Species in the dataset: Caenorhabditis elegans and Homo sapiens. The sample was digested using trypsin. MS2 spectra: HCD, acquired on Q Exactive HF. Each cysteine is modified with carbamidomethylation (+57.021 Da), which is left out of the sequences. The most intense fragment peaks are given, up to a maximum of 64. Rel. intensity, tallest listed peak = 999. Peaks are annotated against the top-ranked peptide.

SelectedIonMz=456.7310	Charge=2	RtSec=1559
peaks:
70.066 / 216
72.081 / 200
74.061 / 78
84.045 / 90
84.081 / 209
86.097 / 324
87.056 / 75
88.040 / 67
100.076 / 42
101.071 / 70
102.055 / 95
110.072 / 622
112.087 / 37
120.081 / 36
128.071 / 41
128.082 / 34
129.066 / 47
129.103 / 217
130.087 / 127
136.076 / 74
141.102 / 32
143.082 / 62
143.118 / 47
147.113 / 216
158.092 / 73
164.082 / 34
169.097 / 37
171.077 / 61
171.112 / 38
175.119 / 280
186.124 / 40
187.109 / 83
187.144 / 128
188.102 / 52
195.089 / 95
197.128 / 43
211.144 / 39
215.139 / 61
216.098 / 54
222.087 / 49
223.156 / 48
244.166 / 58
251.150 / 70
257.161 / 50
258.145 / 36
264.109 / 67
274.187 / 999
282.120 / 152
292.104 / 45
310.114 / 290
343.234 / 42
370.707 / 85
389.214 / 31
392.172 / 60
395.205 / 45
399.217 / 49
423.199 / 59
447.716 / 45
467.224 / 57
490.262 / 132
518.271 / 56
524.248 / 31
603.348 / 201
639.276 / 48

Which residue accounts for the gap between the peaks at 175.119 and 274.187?
A residue mass of 99.068, that of valine (V), matches the observed gap of 99.068.

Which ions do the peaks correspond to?
175.119: y1 +R, 274.187: y2 +V, 389.214: y3 +D, 490.262: y4 +T, 603.348: y5 +L, 370.707: y6(2+) +H, 399.217: y7(2+) +G, 310.114: b3 +N[+0.9840]GH, 423.199: b4 +L, 524.248: b5 +T, 639.276: b6 +D, 158.092: y1-NH3, 257.161: y2-NH3, 292.104: b3-H2O, 88.040: a1, 282.120: a3, 395.205: a4, 187.144: internal-LT-CO, 195.089: internal-GH, 197.128: internal-LT-H2O, 215.139: internal-LT, 223.156: internal-HL-CO, 251.150: internal-HL, 467.224: internal-HLTD, 72.081: imm(V), 74.061: imm(T), 86.097: imm(L/I), 110.072: imm(H), 112.087: imm(R-NH3)

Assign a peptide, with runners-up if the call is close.
N[+0.9840]GHLTDVR
Chance of being right: 99%
Other candidates: none in contention